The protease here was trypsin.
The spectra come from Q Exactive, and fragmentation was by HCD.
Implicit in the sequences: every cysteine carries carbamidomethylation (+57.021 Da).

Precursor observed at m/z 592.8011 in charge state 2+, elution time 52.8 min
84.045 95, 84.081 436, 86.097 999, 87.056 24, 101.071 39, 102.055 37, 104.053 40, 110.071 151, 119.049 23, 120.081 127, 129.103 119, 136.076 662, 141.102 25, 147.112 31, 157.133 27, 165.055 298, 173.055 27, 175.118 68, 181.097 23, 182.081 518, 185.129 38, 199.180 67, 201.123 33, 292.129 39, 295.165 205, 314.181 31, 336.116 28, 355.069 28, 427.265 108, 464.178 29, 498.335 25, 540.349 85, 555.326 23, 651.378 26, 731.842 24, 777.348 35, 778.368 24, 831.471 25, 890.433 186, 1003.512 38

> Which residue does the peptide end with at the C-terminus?
Y, tyrosine.

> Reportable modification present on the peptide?
Yes, as follows: a diglycine remnant of ubiquitin on K5.

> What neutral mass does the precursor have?
Neutral mass = 2 × (m/z − 1.00728) = 1183.588 Da.

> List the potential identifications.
{"GDYQK[GG]ALLY": "99%"}

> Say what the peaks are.
84.045 [Imm-Q-NH3], 86.097 [Imm-L/I], 101.071 [Imm-Q], 136.076 [Imm-Y], 157.133 [internal-AL-CO], 173.055 [b2], 182.081 [y1], 185.129 [internal-AL], 292.129 [internal-YQ], 295.165 [y2], 314.181 [internal-K[GG]A], 336.116 [b3], 427.265 [internal-K[GG]AL], 464.178 [b4], 540.349 [internal-K[GG]ALL], 555.326 [internal-QK[GG]AL], 777.348 [b6], 890.433 [b7], 1003.512 [b8]

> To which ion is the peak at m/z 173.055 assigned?
That peak, m/z 173.055, is b2: the first 2 residues (GD), charge 1+.

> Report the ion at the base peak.
m/z 86.097 is identified as Imm-L/I, representing the immonium ion of leucine or isoleucine.